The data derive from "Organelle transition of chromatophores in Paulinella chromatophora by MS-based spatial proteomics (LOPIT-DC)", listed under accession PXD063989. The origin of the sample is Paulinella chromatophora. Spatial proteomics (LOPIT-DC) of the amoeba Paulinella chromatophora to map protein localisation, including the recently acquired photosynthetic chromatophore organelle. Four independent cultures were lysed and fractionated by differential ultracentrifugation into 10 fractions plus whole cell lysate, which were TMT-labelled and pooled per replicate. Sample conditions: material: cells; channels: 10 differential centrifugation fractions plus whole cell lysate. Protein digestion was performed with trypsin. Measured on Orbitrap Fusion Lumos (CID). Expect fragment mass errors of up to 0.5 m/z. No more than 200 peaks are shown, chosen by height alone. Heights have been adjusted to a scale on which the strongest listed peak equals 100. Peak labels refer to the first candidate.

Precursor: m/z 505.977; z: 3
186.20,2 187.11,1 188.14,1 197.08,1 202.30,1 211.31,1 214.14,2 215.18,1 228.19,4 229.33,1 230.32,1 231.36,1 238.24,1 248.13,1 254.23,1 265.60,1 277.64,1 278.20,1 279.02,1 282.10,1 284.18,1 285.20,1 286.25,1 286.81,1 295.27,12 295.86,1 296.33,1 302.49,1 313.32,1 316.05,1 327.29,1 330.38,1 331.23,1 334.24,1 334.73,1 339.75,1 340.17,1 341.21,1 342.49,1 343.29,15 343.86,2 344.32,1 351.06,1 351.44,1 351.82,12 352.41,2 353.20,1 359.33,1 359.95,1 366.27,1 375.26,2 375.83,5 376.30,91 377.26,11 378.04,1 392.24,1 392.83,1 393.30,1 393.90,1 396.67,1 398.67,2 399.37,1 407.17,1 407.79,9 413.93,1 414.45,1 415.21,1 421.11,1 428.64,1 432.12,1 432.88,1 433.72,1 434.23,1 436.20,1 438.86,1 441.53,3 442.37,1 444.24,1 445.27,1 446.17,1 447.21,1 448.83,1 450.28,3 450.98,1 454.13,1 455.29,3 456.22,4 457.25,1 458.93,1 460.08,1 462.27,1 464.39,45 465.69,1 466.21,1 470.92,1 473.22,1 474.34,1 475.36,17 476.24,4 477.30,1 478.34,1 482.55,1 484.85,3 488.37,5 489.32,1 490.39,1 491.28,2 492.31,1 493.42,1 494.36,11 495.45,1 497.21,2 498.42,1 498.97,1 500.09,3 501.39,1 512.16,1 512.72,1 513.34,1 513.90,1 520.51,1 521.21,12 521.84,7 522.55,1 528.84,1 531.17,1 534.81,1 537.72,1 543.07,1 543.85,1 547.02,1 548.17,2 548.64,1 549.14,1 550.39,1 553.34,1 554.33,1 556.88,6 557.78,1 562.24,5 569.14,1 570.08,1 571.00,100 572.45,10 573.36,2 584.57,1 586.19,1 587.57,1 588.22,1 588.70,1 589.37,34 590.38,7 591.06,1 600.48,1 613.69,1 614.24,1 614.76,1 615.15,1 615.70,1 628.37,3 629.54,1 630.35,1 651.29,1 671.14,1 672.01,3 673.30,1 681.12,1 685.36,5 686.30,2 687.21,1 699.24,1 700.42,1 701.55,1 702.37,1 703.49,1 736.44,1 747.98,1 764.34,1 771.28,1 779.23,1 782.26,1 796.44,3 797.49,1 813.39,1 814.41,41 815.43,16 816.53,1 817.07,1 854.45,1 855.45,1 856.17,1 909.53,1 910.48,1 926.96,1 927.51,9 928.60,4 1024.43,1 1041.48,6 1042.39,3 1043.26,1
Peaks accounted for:
* 376.30 = y1+ +K[TMT6plex]
* 475.36 = y2+ +V
* 589.37 = y3+ +N
* 295.27 = y3++
* 351.82 = y4++ +I
* 456.22 = b2+ +[TMT6plex]-IL
* 628.37 = b4+ +GD
* 685.36 = b5+ +G
* 814.41 = b6+ +E
* 927.51 = b7+ +I
* 464.39 = b7++
* 1041.48 = b8+ +N
* 521.21 = b8++
* 571.00 = b9++ +V
* 796.44 = b6-H2O+
* 455.29 = b7-H2O++
* 343.29 = b1+ or b5++
* 377.26 = y1+ isotope
* 457.25 = b2+ isotope
* 476.24 = y2+ isotope
* 590.38 = y3+ isotope
* 629.54 = b4+ isotope
* 686.30 = b5+ isotope
* 797.49 = b6-H2O+ isotope
* 815.43 = b6+ isotope
* 928.60 = b7+ isotope
* 1042.39 = b8+ isotope
Potential peptides:
#1 [TMT6plex]-ILGDGEINVK[TMT6plex], 0.99
Elemental formula: C62[13C]8H120N14[15N]2O20
Calculated monoisotopic mass: 1514.9074 Da
Explained intensity: 73%
Protein: 50S ribosomal protein L15 (rpl15, B1X4Z1)
Measured neutral mass: 1514.909 Da